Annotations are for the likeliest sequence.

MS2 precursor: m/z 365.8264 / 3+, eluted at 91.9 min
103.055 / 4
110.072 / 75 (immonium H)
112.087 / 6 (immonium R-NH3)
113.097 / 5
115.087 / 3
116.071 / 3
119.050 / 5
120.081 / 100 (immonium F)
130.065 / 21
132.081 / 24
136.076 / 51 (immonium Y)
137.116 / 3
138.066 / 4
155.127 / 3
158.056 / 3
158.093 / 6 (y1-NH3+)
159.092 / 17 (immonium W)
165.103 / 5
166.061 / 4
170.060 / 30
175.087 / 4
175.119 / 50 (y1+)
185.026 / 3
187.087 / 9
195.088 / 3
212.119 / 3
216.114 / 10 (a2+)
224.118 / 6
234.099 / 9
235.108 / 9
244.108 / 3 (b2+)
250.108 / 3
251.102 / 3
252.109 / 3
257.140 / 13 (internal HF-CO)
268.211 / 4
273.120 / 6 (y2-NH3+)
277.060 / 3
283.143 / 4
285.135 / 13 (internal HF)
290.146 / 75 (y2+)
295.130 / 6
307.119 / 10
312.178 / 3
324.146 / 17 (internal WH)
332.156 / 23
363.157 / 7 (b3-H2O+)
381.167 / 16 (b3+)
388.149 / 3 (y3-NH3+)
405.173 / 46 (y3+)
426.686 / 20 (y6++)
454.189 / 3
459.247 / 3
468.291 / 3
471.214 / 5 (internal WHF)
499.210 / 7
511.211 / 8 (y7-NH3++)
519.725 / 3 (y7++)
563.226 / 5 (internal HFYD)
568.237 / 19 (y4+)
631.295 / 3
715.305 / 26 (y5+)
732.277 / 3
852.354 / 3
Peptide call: GWHFYDDR, probability 0.99
Calculated monoisotopic mass: 1094.4570 Da | Intensity explained: 71% | Bond coverage: 7 of 7 | Taxon: Homo sapiens

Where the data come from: The sample was prepared from Homo sapiens. Conditions of this sample: material: formalin-fixed paraffin-embedded tumor tissue; clinical group: diffuse large B-cell lymphoma; mixed: patient tumor and super-SILAC cell line standard; extract: tryptic peptides, strong anion exchange fractionation. enzyme=trypsin. The technique used to fragment the peptides was HCD.